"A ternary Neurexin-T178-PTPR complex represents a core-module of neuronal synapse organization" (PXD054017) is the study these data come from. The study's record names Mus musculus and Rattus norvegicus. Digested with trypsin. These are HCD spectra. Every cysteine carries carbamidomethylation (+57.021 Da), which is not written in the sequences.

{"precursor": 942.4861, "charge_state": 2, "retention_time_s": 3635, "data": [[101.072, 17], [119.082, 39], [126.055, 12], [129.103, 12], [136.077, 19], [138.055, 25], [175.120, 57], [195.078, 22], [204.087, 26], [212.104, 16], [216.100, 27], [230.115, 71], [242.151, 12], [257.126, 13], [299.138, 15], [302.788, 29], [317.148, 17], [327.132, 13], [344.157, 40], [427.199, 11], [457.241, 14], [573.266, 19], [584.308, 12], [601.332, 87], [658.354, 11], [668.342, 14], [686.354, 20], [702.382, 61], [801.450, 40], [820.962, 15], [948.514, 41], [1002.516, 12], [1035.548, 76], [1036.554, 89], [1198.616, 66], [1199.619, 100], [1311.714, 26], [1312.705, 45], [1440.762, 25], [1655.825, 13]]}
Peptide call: TQSQQLYSFVTPTLDR - 99%
Mods: none
Elemental formula: C83H130N22O28
Calculated mass: 1882.9425 Da
Error: +8.0 ppm
Intensity explained: 70%
Cleavages seen: 10 of 15
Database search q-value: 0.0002
Protein match: Plexin-A3 (Plxna3, D3ZPX4)
Residues: 925-940
Neutral mass: 1882.958 Da
Residues whose order the peaks leave open: T1-Q2, P12-D15
Annotation: y1 175.120, y5 601.332, y6 702.382, y7 801.450, y8 948.514, y9 1035.548, y10 1198.616, y11 1311.714, b2 230.115, b3 317.148, b5 573.266, b6 686.354, y5-NH3 584.308, b2-H2O 212.104, b3-H2O 299.138, b4-H2O 427.199, b6-H2O 668.342, a6 658.354, internal QS 216.100, internal QL 242.151, internal QQ 257.126, internal QSQ 344.157, internal SQQL 457.241, imm. Q 101.072, imm. Y 136.077, y9 isotope 1036.554